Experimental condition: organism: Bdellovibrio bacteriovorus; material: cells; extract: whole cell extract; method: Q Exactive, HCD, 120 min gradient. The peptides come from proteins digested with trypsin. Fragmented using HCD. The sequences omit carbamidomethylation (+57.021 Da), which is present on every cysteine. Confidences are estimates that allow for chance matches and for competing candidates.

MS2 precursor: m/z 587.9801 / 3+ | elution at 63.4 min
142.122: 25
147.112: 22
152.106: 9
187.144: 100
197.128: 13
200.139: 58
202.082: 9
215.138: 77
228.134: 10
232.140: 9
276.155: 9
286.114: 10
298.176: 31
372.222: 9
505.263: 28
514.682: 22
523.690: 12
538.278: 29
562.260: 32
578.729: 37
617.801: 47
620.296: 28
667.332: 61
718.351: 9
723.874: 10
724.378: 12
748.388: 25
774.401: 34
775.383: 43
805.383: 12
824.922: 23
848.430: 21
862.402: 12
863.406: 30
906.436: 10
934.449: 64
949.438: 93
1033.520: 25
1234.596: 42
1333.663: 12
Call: LTTLVSNVADKDTQEK
Match probability: 0.99
Mods: none
Theoretical neutral mass: 1760.9156 Da
Matched intensity: 60%
Bonds covered: 13 of 15
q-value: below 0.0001
Order taken from the database: S6-N7, T13-Q14
What each peak is:
147.112 y(1)
187.144 a(2)
197.128 b(2)-H2O
202.082 int SN
215.138 b(2)
276.155 y(2)
298.176 b(3)-H2O
505.263 y(4)
617.801 y(11)++
620.296 y(5)
667.332 y(12)++
723.874 y(13)++
724.378 y(13)++ 13C
748.388 y(6)
774.401 y(14)++
824.922 y(15)++
863.406 y(7)
934.449 y(8)
1033.520 y(9)
1234.596 y(11)
1333.663 y(12)